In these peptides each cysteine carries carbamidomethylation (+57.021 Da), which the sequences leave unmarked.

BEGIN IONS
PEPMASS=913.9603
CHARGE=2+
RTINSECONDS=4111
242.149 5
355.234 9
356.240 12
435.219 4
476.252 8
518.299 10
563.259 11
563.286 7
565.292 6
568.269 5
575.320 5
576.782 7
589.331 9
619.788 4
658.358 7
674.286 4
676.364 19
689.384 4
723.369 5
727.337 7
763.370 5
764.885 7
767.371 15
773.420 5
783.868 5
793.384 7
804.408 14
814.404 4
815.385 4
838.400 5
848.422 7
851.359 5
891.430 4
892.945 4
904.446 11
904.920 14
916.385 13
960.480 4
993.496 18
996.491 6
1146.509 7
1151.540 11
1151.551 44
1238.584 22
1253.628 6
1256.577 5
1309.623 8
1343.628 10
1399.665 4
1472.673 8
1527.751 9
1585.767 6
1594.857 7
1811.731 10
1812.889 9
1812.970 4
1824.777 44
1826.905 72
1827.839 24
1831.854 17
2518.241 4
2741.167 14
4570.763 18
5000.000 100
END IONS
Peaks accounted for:
b2: 242.149
b3: 355.234
internal-QIYA: 476.252
b4: 518.299
y4: 563.259
b5: 589.331
y11^2+: 619.788
b6-18: 658.358
b6: 676.364
b7: 773.420
y14^2+: 793.384
y7: 804.408
y15-18^2+: 848.422
y8: 891.430
b11: 1151.551
y11: 1238.584
y12: 1309.623
y13: 1472.673
y14: 1585.767
precursor: 1826.905
Top hit: LQIYASPYSGAIDCLR
Conf.: 99%
Modifications: only the fixed ones
Error: +1.5 ppm
Matched intensity: 36%
Backbone bonds with an ion: 10 of 15
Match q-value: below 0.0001

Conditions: Sample: Adineta vaga. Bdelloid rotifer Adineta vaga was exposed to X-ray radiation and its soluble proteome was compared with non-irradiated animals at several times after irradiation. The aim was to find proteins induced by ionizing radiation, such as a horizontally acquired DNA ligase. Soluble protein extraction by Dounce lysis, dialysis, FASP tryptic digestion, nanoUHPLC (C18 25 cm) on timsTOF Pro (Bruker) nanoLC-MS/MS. Digested with trypsin. The spectra were recorded on timsTOF Pro.